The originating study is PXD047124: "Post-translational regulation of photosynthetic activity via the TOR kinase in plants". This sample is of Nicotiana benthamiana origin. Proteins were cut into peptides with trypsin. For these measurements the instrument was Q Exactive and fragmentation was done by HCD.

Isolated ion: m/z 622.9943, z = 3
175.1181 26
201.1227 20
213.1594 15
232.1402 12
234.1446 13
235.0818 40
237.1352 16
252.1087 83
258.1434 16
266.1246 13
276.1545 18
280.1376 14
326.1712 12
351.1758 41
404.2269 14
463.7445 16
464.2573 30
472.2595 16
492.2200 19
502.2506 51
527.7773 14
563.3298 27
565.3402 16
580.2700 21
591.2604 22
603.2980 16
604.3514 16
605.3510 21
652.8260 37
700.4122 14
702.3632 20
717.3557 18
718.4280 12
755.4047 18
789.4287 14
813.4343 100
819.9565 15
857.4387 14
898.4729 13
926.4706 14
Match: NHVLVPEHQPLTPEEK
Confidence: very high
Mass error: -1.3 ppm
Backbone bonds with an ion: 10 of 15
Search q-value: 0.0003
Order taken from the database: N1-H2, P6-E7, P10-L11, P13-E14, E15-K16
Assignments: 813.4343 (y7); 252.1087 (b2); 502.2506 (y4); 351.1758 (b3); 235.0818 (b2-NH3); 652.8260 (y11²⁺); 464.2573 (b4); 563.3298 (b5); 702.3632 (y12²⁺); 492.2200 (int. PEHQ); 276.1545 (y2); 463.7445 (b8²⁺); 603.2980 (y5); 258.1434 (y2-H2O); 237.1352 (int. HV); 213.1594 (int. VL); 789.4287 (b7); 527.7773 (b9²⁺); 266.1246 (int. HQ); 326.1712 (int. VPE)